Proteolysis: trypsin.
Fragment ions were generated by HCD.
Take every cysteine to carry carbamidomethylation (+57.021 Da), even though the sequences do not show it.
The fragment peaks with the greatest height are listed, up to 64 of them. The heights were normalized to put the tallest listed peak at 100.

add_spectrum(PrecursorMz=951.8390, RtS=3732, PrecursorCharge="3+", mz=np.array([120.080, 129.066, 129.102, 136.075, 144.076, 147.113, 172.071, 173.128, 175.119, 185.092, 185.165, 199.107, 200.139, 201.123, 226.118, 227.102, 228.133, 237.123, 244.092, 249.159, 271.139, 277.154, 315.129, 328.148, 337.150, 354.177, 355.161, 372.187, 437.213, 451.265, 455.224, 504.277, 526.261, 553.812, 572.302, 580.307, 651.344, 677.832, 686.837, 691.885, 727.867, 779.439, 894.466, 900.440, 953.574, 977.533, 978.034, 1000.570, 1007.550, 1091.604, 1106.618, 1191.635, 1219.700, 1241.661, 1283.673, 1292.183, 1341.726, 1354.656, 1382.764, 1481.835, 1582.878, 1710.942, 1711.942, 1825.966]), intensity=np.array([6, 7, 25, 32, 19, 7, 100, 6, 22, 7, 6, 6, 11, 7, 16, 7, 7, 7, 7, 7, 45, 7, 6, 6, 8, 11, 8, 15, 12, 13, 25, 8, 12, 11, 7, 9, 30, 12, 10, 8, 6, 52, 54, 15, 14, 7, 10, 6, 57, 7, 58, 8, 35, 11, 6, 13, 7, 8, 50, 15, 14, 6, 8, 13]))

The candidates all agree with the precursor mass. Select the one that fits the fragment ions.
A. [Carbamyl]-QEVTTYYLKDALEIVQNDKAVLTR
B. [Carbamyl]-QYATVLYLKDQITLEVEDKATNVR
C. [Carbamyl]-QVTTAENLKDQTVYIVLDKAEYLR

It's C: [Carbamyl]-QVTTAENLKDQTVYIVLDKAEYLR.

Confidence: 0.99
Peak identities:
m/z 136.075: Y immonium
m/z 144.076: a1
m/z 172.071: b1
m/z 173.128: internal VT-CO
m/z 175.119: y1
m/z 200.139: internal KA
m/z 201.123: internal VT
m/z 228.133: internal NL
m/z 244.092: internal EN
m/z 249.159: internal YI-CO
m/z 271.139: b2
m/z 277.154: internal YI
m/z 315.129: internal AEN
m/z 354.177: b3-H2O
m/z 355.161: b3-NH3
m/z 372.187: b3
m/z 451.265: y3
m/z 455.224: b4-H2O
m/z 504.277: y8++
m/z 526.261: b5-H2O
m/z 553.812: y9++
m/z 580.307: y4
m/z 651.344: y5
m/z 677.832: b12-H2O++
m/z 686.837: b12++
m/z 691.885: y11++
m/z 779.439: y6
m/z 894.466: y7
m/z 900.440: b8
m/z 977.533: y16++
m/z 978.034: y16++ isotope
m/z 1007.550: y8
m/z 1106.618: y9
m/z 1219.700: y10
m/z 1241.661: y21++
m/z 1292.183: y22++
m/z 1341.726: y23++
m/z 1354.656: b12-H2O
m/z 1382.764: y11
m/z 1481.835: y12
m/z 1582.878: y13
m/z 1710.942: y14
m/z 1711.942: y14 isotope
m/z 1825.966: y15